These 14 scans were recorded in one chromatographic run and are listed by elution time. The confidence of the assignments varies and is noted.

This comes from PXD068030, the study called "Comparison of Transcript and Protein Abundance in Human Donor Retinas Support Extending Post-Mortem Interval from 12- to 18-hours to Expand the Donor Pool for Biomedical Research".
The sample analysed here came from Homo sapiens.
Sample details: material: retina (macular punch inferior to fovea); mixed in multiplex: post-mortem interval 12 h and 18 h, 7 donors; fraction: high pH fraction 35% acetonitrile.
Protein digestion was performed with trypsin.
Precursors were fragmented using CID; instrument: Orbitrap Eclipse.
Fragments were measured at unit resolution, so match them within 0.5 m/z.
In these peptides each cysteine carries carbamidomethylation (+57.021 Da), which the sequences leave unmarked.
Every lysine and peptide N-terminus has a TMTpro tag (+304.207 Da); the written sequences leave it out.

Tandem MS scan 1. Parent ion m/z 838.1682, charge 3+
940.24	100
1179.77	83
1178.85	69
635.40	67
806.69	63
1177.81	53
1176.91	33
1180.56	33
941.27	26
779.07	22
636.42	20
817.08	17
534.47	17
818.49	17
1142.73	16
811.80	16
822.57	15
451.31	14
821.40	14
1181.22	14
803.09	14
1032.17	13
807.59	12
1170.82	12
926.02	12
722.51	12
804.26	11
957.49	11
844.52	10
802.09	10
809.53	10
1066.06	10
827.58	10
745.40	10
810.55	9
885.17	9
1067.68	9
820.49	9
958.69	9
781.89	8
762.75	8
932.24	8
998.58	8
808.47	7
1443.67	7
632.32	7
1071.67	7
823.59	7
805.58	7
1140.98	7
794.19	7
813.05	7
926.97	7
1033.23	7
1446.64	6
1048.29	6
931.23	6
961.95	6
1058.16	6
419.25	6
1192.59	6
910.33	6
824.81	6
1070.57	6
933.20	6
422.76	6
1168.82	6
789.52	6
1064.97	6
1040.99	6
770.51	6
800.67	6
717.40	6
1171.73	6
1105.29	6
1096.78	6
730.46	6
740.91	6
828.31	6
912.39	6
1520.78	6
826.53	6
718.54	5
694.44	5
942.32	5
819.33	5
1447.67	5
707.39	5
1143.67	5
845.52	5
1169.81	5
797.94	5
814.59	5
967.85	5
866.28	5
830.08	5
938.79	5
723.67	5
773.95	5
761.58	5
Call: AASVIPGSTSRLLPARPSLSAR isolated at M+1 (low)
Marked peaks:
mz,ion
419.25,a2
534.47,b3 or y10++
806.69,y15++
940.24,y18++
1067.68,y10
1070.57,b9-H2O

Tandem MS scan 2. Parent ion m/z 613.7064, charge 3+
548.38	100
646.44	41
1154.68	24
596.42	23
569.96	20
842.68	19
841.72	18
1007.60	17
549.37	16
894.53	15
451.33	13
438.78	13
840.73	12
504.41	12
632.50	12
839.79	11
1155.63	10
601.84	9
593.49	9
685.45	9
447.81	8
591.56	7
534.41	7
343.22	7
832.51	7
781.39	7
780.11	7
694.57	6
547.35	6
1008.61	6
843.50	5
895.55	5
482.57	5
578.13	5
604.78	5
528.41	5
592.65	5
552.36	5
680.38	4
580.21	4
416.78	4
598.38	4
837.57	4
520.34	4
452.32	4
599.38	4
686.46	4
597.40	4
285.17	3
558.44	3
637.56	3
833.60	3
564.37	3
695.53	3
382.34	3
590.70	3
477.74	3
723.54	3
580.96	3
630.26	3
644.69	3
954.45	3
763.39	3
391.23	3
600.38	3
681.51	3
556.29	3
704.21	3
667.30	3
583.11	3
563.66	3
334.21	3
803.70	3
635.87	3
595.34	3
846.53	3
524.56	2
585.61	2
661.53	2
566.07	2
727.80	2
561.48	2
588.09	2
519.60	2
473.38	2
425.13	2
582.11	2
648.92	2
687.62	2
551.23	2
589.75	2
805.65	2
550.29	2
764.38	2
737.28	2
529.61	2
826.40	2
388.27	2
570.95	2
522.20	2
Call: FVETLIFHPK (very high)
Error: +1.2 ppm
Intensity explained: 45%
Source protein: VPS10 domain-containing receptor SorCS2 (SORCS2, Q96PQ0)
Marked peaks:
mz,ion
438.78,b5-H2O++
451.33,y1
504.41,b6++
548.38,y2
549.37,y2 isotope
646.44,b8++
680.38,b3
685.45,y3
686.46,y3 isotope
763.39,b4-H2O
781.39,b4
832.51,y4
833.60,y4 isotope
894.53,b5
895.55,b5 isotope
1007.60,b6
1008.61,b6 isotope
1154.68,b7
1155.63,b7 isotope

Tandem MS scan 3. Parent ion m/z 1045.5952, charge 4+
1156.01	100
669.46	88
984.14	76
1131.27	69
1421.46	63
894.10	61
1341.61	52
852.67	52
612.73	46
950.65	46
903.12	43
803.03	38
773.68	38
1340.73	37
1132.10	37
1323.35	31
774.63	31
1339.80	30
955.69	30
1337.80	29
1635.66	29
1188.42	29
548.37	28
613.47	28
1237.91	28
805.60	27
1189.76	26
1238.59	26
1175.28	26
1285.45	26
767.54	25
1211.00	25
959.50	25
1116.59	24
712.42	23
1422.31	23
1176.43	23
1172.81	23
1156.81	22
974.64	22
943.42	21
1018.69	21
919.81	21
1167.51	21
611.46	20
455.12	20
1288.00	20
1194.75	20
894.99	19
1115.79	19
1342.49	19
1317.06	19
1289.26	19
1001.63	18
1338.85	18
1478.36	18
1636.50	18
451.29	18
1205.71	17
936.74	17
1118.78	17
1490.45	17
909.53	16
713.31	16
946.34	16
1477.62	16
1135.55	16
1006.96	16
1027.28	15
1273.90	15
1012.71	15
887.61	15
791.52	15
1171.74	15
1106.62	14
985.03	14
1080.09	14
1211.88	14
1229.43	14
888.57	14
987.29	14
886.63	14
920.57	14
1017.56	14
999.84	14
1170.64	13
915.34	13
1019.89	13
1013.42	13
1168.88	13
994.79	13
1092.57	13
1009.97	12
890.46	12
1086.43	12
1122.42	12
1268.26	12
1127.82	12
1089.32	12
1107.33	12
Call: KGN(+0.98)SLDIPVAVTIFFGANDSALKDENPK isolated at M+1 (high)
Intensity explained: 31%
Source protein: Isoamyl acetate-hydrolyzing esterase 1 homolog (IAH1, Q2TAA2)
Marked peaks:
mz,ion
451.29,y1
548.37,y2
612.73,b6++
669.46,b7++
767.54,b9++
791.52,y4
803.03,b10++
852.67,b11++
903.12,b12++
909.53,b3
955.69,y12++
984.14,y13++
1106.62,b15++
1131.27,y15++
1170.64,b17++
1285.45,b19++
1288.00,y18++
1323.35,y19++
1337.80,b7
1421.46,y21++
1635.66,y25++

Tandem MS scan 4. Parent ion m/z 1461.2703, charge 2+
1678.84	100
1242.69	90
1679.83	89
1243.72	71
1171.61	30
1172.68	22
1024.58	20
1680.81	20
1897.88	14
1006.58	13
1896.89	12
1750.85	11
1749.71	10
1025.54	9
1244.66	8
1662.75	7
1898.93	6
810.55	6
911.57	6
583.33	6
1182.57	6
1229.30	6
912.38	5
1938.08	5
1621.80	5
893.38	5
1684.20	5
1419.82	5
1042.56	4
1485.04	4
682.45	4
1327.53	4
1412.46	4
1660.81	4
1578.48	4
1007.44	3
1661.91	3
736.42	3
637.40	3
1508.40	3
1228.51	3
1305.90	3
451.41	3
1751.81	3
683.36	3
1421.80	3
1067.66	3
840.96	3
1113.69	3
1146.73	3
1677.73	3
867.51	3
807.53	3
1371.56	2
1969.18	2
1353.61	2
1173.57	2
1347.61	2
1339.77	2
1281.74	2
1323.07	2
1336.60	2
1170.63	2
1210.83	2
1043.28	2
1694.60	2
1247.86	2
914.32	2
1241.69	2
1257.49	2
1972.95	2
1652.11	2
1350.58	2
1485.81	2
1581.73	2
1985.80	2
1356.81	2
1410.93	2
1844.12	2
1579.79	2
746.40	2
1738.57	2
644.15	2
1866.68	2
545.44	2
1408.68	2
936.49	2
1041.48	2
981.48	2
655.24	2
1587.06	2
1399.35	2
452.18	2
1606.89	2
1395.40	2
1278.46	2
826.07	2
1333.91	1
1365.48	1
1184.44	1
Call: FMVQTIFAPPNTSDMEAVWK isolated at M+1 (very high)
Intensity explained: 72%
Source protein: Vesicle-associated membrane protein-associated protein A (VAPA, Q9P0L0)
Marked peaks:
mz,ion
451.41,y1
583.33,b2
637.40,y2
682.45,b3
736.42,y3
807.53,y4
810.55,b4
911.57,b5
1006.58,b6-H2O
1007.44,b6-H2O isotope
1024.58,b6
1025.54,b6 isotope
1067.66,y6
1171.61,b7
1172.68,b7 isotope
1182.57,y7
1242.69,b8
1243.72,b8 isotope
1339.77,b9
1353.61,y9-NH3
1419.82,b10-NH3
1660.81,y12-H2O
1678.84,y12
1679.83,y12 isotope
1749.71,y13
1750.85,y13 isotope
1896.89,y14
1897.88,y14 isotope

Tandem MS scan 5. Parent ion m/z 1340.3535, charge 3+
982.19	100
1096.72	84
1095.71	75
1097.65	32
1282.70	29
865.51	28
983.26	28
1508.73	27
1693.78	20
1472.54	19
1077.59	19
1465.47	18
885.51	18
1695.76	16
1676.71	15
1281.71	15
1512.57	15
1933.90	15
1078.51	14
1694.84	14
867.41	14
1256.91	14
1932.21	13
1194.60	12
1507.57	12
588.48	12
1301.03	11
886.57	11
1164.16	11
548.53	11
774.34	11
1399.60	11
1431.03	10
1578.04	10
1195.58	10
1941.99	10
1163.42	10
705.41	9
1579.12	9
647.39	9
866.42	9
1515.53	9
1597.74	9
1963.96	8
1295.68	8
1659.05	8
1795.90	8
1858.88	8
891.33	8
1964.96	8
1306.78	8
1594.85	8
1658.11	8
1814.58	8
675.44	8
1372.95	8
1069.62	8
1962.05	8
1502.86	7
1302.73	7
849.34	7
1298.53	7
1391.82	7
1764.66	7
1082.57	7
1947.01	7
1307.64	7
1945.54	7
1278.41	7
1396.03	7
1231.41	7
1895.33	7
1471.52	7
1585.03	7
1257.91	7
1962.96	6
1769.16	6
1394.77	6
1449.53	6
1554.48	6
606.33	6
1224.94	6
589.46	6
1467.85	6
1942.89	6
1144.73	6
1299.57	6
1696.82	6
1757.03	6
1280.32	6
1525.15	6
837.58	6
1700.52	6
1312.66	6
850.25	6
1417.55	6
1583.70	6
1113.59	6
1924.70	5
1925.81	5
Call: STLVCPDCGNVSVTFDPFCYLSVPLPISHK isolated at M+1 (very low); alternatively STLVCPDCGN(+0.98)VSVTFDPFCYLSVPLPISHK (very low)
Either deamidation, or the instrument picked a heavier isotope.
Marked peaks for the first candidate:
mz,ion
548.53,y7++
588.48,y2
606.33,b3
675.44,y3
705.41,b4
865.51,b5
866.42,b5 isotope
867.41,y5-H2O
885.51,y5
886.57,y5 isotope
1095.71,y7
1163.42,y17++
1194.60,y8
1195.58,y8 isotope
1281.71,y9
1312.66,b20++
1394.77,y10
1507.57,b11
1594.85,b12
1676.71,b13-NH3
1693.78,b13
1694.84,b13 isotope
1941.99,b15
1942.89,b15 isotope
1962.05,y14
1962.96,y14 isotope

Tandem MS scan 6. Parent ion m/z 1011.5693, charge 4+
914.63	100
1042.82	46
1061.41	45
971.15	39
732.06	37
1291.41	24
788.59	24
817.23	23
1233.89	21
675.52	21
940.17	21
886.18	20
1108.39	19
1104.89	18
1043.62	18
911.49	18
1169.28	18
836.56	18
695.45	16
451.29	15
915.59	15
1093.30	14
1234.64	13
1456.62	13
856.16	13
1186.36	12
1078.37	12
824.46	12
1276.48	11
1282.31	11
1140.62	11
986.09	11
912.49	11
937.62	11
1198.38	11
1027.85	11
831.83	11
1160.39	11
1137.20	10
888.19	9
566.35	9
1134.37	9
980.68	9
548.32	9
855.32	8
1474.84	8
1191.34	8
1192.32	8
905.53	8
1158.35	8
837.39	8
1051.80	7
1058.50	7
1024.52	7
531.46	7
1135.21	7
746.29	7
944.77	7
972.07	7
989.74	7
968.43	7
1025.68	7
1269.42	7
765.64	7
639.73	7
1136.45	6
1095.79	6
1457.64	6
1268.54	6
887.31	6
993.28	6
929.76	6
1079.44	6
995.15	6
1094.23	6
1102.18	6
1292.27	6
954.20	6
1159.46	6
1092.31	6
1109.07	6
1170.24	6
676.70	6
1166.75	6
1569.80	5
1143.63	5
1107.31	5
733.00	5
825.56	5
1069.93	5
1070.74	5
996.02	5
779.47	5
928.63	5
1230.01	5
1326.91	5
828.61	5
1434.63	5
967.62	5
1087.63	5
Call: MVVTAVGVNSQTGIILTLLGVNEDDEGEKK isolated at M+1 (moderate); alternatively MVVTAVGVNSQTGIILTLLGVN(+0.98)EDDEGEKK (very low)
Marked peaks for the first candidate:
mz,ion
451.29,y1
836.56,y9++
886.18,y10++
888.19,b15++
905.53,b6
914.63,y11++
971.15,y12++
986.09,b17-H2O++
995.15,b17++
1027.85,y23+++ or y13++
1042.82,b18-H2O++
1061.41,b8
1078.37,y14++
1108.39,b19++
1186.36,b21++
1191.34,y16++
1276.48,y18++
1326.91,y19++
1474.84,b12-NH3

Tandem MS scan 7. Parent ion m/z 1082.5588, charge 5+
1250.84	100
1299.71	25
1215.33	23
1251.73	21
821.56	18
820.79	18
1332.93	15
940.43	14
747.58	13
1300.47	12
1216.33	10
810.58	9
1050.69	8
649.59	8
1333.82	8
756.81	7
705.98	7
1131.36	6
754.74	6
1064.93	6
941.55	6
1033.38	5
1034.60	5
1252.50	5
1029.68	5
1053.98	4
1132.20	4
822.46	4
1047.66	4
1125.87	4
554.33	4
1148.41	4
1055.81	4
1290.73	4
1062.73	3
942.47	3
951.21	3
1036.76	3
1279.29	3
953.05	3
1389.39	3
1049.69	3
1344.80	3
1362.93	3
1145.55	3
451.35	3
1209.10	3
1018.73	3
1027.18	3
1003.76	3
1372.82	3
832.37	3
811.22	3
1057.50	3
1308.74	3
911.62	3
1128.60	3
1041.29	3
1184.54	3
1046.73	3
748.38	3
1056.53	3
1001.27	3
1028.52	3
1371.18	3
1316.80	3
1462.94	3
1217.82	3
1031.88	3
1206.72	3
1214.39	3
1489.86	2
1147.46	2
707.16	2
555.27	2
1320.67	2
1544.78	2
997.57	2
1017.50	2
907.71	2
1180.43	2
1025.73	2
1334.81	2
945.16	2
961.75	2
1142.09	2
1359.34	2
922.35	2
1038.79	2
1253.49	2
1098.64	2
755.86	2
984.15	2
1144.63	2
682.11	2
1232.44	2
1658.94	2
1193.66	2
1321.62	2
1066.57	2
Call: LGSNTYPFLLTFPDYLPCSVM(+15.99)LQPAPQDSGKSCGVDFEVK isolated at M+2 (high)
Intensity explained: 17%
Source protein: S-arrestin (SAG, P10523)
Marked peaks:
mz,ion
451.35,y1
649.59,b9++
940.43,b6
1184.54,b8
1215.33,y17++
1299.71,y29+++
1332.93,y30+++
1344.80,y9
1658.94,b12

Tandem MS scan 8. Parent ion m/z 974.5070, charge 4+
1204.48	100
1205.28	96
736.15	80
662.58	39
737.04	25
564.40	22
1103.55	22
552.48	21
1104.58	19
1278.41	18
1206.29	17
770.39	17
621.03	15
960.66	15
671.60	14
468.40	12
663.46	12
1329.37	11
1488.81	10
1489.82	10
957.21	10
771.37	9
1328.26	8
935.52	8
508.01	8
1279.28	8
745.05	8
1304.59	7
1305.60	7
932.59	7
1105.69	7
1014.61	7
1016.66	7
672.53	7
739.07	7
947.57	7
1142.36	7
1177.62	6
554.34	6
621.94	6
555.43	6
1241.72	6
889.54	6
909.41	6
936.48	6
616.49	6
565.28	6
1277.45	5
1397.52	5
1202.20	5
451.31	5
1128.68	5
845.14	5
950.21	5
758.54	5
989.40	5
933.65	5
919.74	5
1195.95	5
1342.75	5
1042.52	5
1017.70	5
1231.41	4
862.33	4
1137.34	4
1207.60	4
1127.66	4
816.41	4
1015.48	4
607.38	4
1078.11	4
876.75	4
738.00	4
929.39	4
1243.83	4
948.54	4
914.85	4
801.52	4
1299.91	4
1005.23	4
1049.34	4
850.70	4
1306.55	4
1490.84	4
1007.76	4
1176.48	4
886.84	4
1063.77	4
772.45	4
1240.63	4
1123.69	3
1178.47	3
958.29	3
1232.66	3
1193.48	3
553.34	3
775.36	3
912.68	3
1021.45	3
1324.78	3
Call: SNTYPFLLTFPDYLPCSVMLQPAPQDSGK (very high)
Error: +3.1 ppm
Intensity explained: 34%
Source protein: S-arrestin (SAG, P10523)
Marked peaks:
mz,ion
451.31,y1
468.40,y6++
508.01,b6++
552.48,y8++
564.40,b7++
607.38,b3
621.03,b8++
671.60,b9++
770.39,b4
771.37,b4 isotope
935.52,y6
936.48,y6 isotope
1014.61,b6
1015.48,b6 isotope
1016.66,y16++
1103.55,y8
1104.58,y8 isotope
1127.66,b7
1204.48,y19++
1240.63,b8
1328.26,y21++
1488.81,b10
1489.82,b10 isotope

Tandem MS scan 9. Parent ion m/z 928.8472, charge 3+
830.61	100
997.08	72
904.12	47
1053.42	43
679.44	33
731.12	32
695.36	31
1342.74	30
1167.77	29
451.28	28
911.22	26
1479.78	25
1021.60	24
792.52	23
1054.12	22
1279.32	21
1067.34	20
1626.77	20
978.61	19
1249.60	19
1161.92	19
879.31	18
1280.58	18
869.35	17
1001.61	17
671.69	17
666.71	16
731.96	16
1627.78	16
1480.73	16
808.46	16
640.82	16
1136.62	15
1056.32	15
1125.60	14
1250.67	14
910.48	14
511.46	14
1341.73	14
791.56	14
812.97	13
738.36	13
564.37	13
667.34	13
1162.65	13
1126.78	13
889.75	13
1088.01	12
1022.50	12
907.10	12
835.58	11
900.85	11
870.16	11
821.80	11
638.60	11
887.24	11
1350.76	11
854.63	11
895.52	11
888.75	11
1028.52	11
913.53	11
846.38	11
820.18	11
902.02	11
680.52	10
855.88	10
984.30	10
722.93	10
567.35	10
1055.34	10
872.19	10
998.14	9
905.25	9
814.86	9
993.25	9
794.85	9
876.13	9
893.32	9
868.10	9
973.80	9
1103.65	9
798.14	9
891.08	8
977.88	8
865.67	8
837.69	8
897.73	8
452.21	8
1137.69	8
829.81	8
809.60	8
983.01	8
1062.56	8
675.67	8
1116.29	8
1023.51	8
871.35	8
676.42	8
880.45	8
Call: TCATPLQEALAQAFWIDIK (high)
Error: +0.7 ppm
Intensity explained: 35%
Source protein: Kynurenine--oxoglutarate transaminase 3 (KYAT3, Q6YP21)
Marked peaks:
mz,ion
451.28,y1
452.21,y1 isotope
564.37,y2
679.44,y3
680.52,y3 isotope
695.36,b10++
731.12,b11++
738.36,b4
792.52,y4
794.85,b12++
830.61,b13++
835.58,b5
904.12,b14++
978.61,y5
997.08,b15++
1053.42,b16++
1125.60,y6
1126.78,y6 isotope
1167.77,b18++

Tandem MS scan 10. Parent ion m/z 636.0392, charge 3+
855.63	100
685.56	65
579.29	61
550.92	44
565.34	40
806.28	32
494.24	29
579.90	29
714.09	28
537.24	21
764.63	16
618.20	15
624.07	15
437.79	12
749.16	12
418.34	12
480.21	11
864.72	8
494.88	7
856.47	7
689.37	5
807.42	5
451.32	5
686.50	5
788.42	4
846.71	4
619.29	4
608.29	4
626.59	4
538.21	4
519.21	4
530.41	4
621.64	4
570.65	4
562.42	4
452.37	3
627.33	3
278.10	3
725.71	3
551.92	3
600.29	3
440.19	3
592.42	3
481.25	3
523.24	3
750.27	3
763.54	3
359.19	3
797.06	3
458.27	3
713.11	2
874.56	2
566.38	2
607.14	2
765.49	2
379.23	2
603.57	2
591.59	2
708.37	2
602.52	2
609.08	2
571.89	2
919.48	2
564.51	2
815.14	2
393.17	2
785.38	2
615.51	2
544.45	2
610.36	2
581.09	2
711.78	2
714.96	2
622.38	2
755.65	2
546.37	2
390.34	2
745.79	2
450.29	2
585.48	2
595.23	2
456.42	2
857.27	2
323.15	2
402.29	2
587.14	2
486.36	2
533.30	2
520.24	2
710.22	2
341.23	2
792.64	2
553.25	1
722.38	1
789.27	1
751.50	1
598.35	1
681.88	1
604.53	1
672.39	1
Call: GALGSIALLGLVGTTVC (high)
Error: +1.5 ppm
Intensity explained: 63%
Source protein: Glutathione S-transferase 3, mitochondrial (MGST3, O14880)
Marked peaks:
mz,ion
278.10,y2
379.23,y3
437.79,b7++
480.21,y4
481.25,y4 isotope
494.24,b8++
537.24,y5
538.21,y5 isotope
550.92,b9++
579.29,b10++
618.20,y6-H2O
619.29,y6-H2O isotope
685.56,b12++
714.09,b13++
749.16,y7
750.27,y7 isotope
764.63,b14++
806.28,y8
807.42,y8 isotope
855.63,b16-H2O++
864.72,b16++
874.56,b7
919.48,y9

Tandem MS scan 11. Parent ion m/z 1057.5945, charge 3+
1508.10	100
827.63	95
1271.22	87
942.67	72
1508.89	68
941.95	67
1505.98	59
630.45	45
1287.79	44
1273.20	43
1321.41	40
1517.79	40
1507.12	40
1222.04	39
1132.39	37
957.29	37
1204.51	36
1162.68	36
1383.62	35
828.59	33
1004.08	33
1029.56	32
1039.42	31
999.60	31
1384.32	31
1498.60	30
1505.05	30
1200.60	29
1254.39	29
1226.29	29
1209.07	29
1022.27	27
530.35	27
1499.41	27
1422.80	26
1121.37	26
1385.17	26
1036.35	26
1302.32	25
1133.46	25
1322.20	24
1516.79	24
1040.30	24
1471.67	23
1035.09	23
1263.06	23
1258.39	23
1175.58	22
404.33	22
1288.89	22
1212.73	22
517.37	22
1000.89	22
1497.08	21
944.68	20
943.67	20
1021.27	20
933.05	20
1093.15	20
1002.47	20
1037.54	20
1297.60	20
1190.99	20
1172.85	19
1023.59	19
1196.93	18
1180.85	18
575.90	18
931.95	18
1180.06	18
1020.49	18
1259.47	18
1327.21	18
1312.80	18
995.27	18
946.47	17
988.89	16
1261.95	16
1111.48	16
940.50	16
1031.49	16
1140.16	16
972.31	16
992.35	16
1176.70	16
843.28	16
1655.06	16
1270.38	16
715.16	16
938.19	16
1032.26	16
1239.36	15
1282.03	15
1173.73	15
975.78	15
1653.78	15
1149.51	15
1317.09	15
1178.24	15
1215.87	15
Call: VILPNFLAN(+0.98)GGDGFQMIKDELLR isolated at M+1 (high)
Intensity explained: 22%
Source protein: 5'-nucleotidase (NT5E, P21589)
Marked peaks:
mz,ion
404.33,b1
517.37,b2
530.35,y4
630.45,b3
827.63,y11++
941.95,y14++
999.60,y15++
1035.09,y16++
1172.85,b8 or y7-H2O
1222.04,y19++
1254.39,b18-H2O++
1287.79,b9
1288.89,b9 isotope
1327.21,y21++
1383.62,y22++
1498.60,b22++
1516.79,b12
1653.78,y11

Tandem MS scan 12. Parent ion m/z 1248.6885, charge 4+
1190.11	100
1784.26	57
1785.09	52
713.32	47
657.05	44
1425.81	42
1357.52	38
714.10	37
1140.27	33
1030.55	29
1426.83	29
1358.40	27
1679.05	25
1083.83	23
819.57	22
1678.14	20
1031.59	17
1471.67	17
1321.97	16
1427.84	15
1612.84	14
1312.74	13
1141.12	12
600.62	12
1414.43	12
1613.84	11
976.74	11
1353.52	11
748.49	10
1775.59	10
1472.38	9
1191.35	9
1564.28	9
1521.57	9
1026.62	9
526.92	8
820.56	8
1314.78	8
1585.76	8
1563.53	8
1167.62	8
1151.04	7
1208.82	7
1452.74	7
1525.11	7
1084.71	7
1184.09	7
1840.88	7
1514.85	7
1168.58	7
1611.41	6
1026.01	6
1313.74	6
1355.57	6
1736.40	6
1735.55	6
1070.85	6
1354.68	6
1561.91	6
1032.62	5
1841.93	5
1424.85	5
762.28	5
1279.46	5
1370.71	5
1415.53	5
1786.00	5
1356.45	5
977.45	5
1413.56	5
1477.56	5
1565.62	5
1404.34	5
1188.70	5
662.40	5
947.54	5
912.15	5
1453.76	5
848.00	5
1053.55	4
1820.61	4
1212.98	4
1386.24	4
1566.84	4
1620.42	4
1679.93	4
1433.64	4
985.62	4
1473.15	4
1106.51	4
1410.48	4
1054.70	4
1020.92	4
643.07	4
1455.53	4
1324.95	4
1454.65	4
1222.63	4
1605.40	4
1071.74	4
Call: DKAEFILPN(+0.98)GQEVDLPISYLTSVSSLIVWHPANPAEK (high)
Error: +1.9 ppm
Intensity explained: 53%
Source protein: Microtubule-associated protein 1B (MAP1B, P46821)
Marked peaks:
mz,ion
526.92,b4++
600.62,b5++
657.05,b6++
713.32,b7++
748.49,y4
819.57,b9++
976.74,b12++ or y15++
1030.55,y7
1031.59,y7 isotope
1083.83,b14++
1140.27,b15++
1167.62,y8
1168.58,y8 isotope
1190.11,y30+++
1208.82,y19++
1312.74,b6
1313.74,b6 isotope
1353.52,y9
1354.68,y9 isotope
1357.52,y22++
1425.81,b7
1452.74,y10
1453.76,y10 isotope
1471.67,y24++ or b35+++
1678.14,y28++
1679.05,y12
1679.93,y12 isotope
1735.55,y29++
1784.26,y30++

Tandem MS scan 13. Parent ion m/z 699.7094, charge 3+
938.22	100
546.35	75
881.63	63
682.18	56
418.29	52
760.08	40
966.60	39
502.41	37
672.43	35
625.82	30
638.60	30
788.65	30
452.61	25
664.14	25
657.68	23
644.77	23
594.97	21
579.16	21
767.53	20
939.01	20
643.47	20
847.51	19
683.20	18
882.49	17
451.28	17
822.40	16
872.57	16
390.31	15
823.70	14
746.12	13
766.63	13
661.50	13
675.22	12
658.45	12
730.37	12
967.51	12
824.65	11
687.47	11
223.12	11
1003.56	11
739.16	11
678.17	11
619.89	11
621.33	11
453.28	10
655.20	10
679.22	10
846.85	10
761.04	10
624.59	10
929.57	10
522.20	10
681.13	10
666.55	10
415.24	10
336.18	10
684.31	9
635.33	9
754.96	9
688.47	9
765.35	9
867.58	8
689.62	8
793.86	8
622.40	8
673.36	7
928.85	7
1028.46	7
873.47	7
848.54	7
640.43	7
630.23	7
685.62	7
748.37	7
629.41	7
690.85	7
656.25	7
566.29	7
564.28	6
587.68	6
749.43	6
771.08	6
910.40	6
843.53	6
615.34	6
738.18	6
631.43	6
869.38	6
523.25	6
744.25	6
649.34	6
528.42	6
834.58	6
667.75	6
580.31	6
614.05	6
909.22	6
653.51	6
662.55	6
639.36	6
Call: LTAASVGVQGSGWGWLGF (high)
Error: +2.3 ppm
Intensity explained: 38%
Source protein: Superoxide dismutase [Mn], mitochondrial (SOD2, P04179)
Marked peaks:
mz,ion
223.12,y2
336.18,y3
390.31,a1
418.29,b1
522.20,y4
566.29,b9++
579.16,y5
580.31,y5 isotope
594.97,b10++
638.60,b11++
643.47,b4-H2O
661.50,b4
662.55,b4 isotope
730.37,b5-H2O
748.37,b5
760.08,b13++
765.35,y6
788.65,b14++
822.40,y7
847.51,b6
848.54,b6 isotope
881.63,b15++
938.22,b16++
966.60,b17++ or y9
1003.56,b8

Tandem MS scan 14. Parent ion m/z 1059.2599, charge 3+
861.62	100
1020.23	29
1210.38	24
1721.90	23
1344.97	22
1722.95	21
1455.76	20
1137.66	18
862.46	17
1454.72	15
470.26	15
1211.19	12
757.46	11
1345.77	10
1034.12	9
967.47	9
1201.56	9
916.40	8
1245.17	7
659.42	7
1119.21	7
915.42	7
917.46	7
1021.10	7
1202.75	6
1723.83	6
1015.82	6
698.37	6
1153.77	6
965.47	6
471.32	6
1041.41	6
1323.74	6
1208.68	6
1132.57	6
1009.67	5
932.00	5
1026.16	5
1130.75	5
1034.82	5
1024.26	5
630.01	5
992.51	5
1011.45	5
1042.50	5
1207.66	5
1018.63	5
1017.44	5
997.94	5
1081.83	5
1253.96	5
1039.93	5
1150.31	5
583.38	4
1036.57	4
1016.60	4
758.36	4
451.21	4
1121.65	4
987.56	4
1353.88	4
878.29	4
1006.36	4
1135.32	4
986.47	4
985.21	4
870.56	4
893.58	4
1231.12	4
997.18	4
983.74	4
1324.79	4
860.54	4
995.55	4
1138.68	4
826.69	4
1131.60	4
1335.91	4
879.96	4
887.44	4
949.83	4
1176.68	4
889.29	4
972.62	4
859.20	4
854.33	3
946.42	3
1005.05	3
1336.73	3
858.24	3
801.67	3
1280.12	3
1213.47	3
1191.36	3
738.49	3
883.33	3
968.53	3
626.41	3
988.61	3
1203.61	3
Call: LVAAPLFELYDNAPGYGPIISSLPQLL (high)
Error: +1.2 ppm
Intensity explained: 42%
Source protein: Cleavage and polyadenylation specificity factor subunit 5 (NUDT21, O43809)
Marked peaks:
mz,ion
470.26,y4
471.32,y4 isotope
583.38,y5
659.42,b4
738.49,b5-H2O
757.46,y7
758.36,y7 isotope
861.62,b13++
870.56,y8
1020.23,b16++
1137.66,y11
1138.68,y11 isotope
1210.38,b20++
1344.97,b23-H2O++
1454.72,y14
1721.90,b13
1722.95,b13 isotope